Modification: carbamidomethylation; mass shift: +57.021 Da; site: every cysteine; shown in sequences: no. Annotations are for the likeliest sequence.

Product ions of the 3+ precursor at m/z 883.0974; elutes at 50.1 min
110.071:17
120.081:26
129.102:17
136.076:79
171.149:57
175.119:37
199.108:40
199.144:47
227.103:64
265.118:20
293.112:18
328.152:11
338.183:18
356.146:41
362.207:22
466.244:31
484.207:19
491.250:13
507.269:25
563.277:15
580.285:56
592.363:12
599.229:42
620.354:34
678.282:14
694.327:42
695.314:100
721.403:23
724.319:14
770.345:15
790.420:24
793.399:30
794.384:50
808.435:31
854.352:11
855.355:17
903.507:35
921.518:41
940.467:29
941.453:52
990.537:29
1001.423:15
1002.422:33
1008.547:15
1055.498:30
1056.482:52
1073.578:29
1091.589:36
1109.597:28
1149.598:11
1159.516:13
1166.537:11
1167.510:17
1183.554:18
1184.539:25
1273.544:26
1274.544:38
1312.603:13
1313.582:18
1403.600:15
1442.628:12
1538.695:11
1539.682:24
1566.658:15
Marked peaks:
ion	m/z
y1	175.119
y2	338.183
y3	466.244
y4	580.285
y5	694.327
y6	793.399
y7	940.467
y8	1055.498
y9	1183.554
y10	1312.603
y12	1538.695
b5	507.269
b6	620.354
b7	721.403
b8	808.435
b9	921.518
b10	1008.547
b11	1109.597
y9-NH3	1166.537
b8-H2O	790.420
b9-H2O	903.507
b10-H2O	990.537
b11-H2O	1091.589
a6	592.363
TP internal	199.108
PE internal	227.103
TPE internal	328.152
PEE internal	356.146
PEEQ internal	484.207
PEEQD internal	599.229
imm. H	110.071
imm. F	120.081
imm. Y	136.076
Interpretation: LQGAHLTSISTPEEQDFVNNQYR (99%)
Mods: none | Formula: C114H175N33O40 | Monoisotopic mass: 2646.2674 Da | Precursor error: +1.1 ppm | Share of listed intensity explained: 55% | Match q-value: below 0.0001 | Taxon: Oryctolagus cuniculus | Stretches of unproven order: L1-H5, P12-E13

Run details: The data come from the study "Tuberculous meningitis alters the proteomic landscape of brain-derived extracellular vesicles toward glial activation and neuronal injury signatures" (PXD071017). The sample was sourced from Oryctolagus cuniculus. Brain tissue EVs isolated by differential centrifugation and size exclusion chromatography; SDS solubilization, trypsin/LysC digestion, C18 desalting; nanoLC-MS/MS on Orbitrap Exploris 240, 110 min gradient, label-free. Sample conditions: material: brain-derived extracellular vesicles. The digest was prepared with trypsin. The instrument in this experiment was Orbitrap Exploris 240.